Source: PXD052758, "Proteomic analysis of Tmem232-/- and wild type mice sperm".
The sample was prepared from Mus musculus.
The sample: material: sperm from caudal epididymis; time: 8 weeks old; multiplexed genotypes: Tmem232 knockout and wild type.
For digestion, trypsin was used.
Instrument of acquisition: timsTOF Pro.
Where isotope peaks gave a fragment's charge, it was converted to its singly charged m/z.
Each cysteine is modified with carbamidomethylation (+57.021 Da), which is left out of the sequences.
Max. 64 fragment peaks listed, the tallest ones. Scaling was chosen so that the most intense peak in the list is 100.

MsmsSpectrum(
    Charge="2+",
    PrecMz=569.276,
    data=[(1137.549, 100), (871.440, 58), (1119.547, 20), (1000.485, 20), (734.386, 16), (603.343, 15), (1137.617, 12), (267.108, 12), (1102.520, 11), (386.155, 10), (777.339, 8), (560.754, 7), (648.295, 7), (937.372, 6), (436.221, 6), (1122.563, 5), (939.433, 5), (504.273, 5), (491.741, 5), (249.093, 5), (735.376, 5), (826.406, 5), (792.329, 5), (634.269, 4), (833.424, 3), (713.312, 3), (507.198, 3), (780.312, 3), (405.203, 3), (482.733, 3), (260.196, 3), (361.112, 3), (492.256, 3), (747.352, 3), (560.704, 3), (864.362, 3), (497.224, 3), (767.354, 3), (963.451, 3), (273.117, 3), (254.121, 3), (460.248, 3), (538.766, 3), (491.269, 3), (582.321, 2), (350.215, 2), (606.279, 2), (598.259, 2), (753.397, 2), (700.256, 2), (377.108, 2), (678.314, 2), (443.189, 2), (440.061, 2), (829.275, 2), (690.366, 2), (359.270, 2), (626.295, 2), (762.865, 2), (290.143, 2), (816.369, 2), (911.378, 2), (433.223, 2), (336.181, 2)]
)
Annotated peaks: 249.093 b2-18 | 267.108 b2 | 273.117 y2-17 | 290.143 y2 | 386.155 b3-18 | 436.221 y7^2 | 491.741 y8-18^2 | 504.273 y4 | 560.754 prec-17^2 | 603.343 y5 | 606.279 a5 | 634.269 b5 | 734.386 y6 | 747.352 b6 | 871.440 y7 | 963.451 b8 | 1000.485 y8
Potential peptides: {"HEHMVITDR": 0.99}
Elemental formula: C47H76N16O15S; Calculated monoisotopic mass: 1136.5397 Da; Explained intensity: 39%; From protein: Integral membrane protein 2B (Itm2b, O89051); Organism: Mus musculus; Observed mass: 1136.537 Da; Termini: one end was not made by the enzyme; Residues whose order the peaks leave open: none